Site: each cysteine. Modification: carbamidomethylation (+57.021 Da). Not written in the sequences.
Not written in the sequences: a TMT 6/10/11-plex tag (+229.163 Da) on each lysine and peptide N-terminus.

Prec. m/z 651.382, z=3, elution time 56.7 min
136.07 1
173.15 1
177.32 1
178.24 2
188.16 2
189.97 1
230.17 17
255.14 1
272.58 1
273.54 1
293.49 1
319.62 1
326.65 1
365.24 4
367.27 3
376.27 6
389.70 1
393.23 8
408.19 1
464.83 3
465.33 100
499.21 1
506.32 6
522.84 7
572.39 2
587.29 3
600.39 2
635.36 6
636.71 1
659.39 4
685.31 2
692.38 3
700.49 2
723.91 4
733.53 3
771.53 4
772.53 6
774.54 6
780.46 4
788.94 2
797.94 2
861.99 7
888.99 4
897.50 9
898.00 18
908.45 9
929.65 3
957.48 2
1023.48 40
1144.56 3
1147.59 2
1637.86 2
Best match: YLEGTDDPVKK (confidence 0.99)
Modified residues: only the fixed ones
Precursor neutral mass: 1951.124 Da
Order not shown by the fragments: T5-D6, P8-V9
Interpreted peaks: 465.33 = y4++, 1023.48 = b7+, 230.17 = whole tag, 908.45 = b6+, 393.23 = b1+, 522.84 = y5++, 376.27 = y1+, 635.36 = b3+, 506.32 = b2+, 780.46 = y10++, 365.24 = a1+, 723.91 = y9++, 659.39 = y8++, 929.65 = y4+, 367.27 = y2++, 692.38 = b4+, 733.53 = y2+, 788.94 = b10++, 136.07 = Imm-Y

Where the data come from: The biological material was derived from Felis catus. Sample details: material: kidney cortex. Digestion enzyme: trypsin. The spectra were recorded on Orbitrap Fusion Lumos.